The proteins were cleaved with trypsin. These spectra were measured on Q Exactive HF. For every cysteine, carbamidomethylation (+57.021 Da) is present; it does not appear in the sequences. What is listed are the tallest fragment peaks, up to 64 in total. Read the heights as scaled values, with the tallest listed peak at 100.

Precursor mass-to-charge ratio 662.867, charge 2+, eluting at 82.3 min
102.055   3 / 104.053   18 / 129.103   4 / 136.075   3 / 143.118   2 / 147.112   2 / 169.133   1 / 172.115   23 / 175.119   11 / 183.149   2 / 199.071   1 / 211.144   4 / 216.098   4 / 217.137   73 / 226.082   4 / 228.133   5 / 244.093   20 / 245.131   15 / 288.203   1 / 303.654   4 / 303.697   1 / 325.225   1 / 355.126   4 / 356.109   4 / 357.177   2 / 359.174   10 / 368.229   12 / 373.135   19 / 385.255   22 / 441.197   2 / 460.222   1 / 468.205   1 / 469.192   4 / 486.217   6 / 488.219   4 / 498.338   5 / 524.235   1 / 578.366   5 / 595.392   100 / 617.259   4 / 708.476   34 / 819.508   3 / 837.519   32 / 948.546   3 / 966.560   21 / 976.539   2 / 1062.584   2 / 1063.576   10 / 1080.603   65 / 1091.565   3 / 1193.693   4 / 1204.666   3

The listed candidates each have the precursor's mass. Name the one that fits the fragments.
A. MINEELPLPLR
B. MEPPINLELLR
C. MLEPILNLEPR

A - MINEELPLPLR. b and y ions with a match: 14 for A, 3 for B and 4 for C.

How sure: very high, 99%
Ions assigned:
- imm. E, 102.055
- imm. M, 104.053
- y1, 175.119
- internal LP-28, 183.149
- internal LP, 211.144
- internal NE-28, 216.098
- a2, 217.137
- internal NE-18, 226.082
- internal IN, 228.133
- internal NE, 244.093
- b2, 245.131
- y2, 288.203
- internal NEE-18, 355.126
- internal INE, 357.177
- b3, 359.174
- y3-17, 368.229
- internal NEE, 373.135
- y3, 385.255
- a4, 460.222
- internal INEE, 486.217
- b4, 488.219
- y4, 498.338
- y5-17, 578.366
- y5, 595.392
- b5, 617.259
- y6, 708.476
- y7-18, 819.508
- y7, 837.519
- y8-18, 948.546
- y8, 966.560
- y9-18, 1062.584
- y9-17, 1063.576
- y9, 1080.603
- y10, 1193.693